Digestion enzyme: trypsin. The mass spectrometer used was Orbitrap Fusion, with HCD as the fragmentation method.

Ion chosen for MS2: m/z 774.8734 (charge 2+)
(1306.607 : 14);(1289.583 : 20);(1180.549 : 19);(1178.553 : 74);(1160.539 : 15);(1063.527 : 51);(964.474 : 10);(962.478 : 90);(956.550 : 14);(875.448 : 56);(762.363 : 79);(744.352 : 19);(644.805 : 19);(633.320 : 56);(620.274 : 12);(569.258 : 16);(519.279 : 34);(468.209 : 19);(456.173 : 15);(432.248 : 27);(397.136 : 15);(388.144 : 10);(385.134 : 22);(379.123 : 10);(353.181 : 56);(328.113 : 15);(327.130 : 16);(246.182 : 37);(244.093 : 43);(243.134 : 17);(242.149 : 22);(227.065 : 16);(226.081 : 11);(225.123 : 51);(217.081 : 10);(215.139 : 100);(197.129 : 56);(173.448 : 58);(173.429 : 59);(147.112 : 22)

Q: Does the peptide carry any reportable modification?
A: No, none to report.

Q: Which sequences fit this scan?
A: ELQDTSLENSGEVK
Chance of being right: 99%

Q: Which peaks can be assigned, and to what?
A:
147.11	y1
246.18	y2
432.25	y4
519.28	y5
633.32	y6
762.36	y7
875.45	y8
962.48	y9
1063.53	y10
1178.55	y11
1306.61	y12
243.13	b2
744.35	y7-H2O
1160.54	y11-H2O
1289.58	y12-NH3
644.81	y12-H2O 2+
225.12	b2-H2O
353.18	b3-H2O
468.21	b4-H2O
569.26	b5-H2O
215.14	a2
217.08	int. DT
242.15	int. LQ
244.09	int. QD
388.14	int. ENSG